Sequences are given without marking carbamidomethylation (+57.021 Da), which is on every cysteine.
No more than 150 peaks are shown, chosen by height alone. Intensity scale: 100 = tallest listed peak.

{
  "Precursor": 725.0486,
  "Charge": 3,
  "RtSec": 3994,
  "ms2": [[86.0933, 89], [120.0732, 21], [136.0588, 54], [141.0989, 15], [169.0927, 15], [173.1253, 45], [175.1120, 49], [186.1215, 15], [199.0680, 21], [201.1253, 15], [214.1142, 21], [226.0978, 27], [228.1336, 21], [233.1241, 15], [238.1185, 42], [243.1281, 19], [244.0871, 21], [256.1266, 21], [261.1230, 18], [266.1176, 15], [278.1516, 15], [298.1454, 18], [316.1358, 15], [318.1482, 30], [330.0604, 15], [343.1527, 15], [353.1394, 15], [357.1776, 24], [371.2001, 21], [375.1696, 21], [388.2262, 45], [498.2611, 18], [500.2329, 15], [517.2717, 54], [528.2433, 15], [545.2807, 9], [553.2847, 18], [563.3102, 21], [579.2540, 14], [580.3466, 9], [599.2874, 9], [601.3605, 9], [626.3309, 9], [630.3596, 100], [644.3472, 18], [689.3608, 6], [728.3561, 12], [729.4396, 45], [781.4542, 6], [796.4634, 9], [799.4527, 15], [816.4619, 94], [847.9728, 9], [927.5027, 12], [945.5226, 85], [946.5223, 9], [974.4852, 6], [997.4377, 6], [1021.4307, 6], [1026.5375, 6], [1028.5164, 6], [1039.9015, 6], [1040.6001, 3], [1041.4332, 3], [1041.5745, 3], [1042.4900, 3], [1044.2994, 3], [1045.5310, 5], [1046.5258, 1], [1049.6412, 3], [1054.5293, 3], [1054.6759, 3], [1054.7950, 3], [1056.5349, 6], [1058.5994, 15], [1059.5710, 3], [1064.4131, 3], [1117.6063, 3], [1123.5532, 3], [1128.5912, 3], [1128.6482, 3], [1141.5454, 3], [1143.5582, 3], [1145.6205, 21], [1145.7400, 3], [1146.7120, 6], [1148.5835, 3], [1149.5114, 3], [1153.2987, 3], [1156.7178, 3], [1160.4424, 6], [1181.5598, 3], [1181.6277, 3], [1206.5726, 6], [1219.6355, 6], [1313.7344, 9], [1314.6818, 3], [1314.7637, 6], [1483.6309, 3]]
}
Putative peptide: GLM[Oxidation]LNVTDPASIESVLENVR
Posterior probability: 0.99
Elemental formula: C92H157N25O33S; Theoretical neutral mass: 2172.1096 Da; Mass error: +6.6 ppm; Intensity explained: 54%; Bonds covered: 13 of 19; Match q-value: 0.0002; Residues the ladder does not order: G1-M3, L4-N5, T7-D8, P9-A10, N18-V19
Fragment matches:
m/z 630.3596: y5+
m/z 816.4619: y7+
m/z 945.5226: y8+
m/z 517.2717: y4+
m/z 175.1120: y1+
m/z 729.4396: y6+
m/z 388.2262: y3+
m/z 238.1185: internal PAS-H2O
m/z 318.1482: b3+
m/z 357.1776: internal LEN
m/z 1145.6205: y10+
m/z 228.1336: internal LN
m/z 256.1266: internal PAS
m/z 371.2001: y3-NH3+
m/z 375.1696: internal M[Oxidation]LN
m/z 498.2611: internal PASIE
m/z 644.3472: b6+
m/z 201.1253: internal VT
m/z 528.2433: b5-NH3+
m/z 500.2329: y4-NH3+
m/z 799.4527: y7-NH3+
m/z 1058.5994: y9+
m/z 728.3561: b7-NH3+
m/z 927.5027: y8-H2O+
m/z 545.2807: b5+
m/z 626.3309: b6-H2O+
m/z 580.3466: b6-CH4SO+
m/z 946.5223: y8+ isotope
m/z 1313.7344: y12+
m/z 1028.5164: b10+
m/z 1040.6001: y9-H2O+
m/z 1041.5745: y9-NH3+
m/z 1128.5912: y10-NH3+

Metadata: Protein digestion was performed with trypsin.